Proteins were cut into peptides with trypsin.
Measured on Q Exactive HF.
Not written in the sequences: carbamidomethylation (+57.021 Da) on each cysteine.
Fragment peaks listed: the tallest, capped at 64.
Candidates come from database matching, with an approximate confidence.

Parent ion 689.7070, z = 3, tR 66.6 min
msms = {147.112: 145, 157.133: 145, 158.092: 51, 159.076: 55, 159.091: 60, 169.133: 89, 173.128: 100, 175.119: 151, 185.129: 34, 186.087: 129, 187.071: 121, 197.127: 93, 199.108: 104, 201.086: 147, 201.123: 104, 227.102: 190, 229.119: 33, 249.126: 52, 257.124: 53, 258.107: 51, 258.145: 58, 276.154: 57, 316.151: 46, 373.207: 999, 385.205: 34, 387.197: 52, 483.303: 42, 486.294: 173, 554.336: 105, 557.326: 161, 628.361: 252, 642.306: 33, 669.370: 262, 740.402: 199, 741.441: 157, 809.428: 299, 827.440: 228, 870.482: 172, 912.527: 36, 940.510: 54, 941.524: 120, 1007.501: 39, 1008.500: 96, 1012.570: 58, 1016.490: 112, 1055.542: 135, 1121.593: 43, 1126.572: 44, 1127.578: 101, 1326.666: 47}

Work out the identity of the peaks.
y(1) 147.112, y(2) 276.154, y(3) 373.207, y(4) 486.294, y(5) 557.326, y(6) 628.361, y(7) 741.441, y(8) 870.482, y(9) 941.524, y(10) 1012.570, y(11) 1127.578, b(5) 483.303, b(6) 554.336, b(7) 669.370, b(8) 740.402, b(9) 827.440, b(10) 940.510, b(11) 1055.542, b(12) 1126.572, b(14) 1326.666, y(2)-H2O 258.145, b(9)-H2O 809.428, a(10) 912.527, int(LA-CO) 157.133, int(AS) 159.076, int(SL-CO) 173.128, int(LA) 185.129, int(AD) 187.071, int(PE-CO) 199.108, int(AE) 201.086, int(SL) 201.123, int(PE) 227.102, int(LD) 229.119, int(ADA) 258.107, int(SLD) 316.151, int(AAEL) 385.205

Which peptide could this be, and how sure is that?
VRGAVADASLDAAELAALPEK
ID confidence: very strong, 99%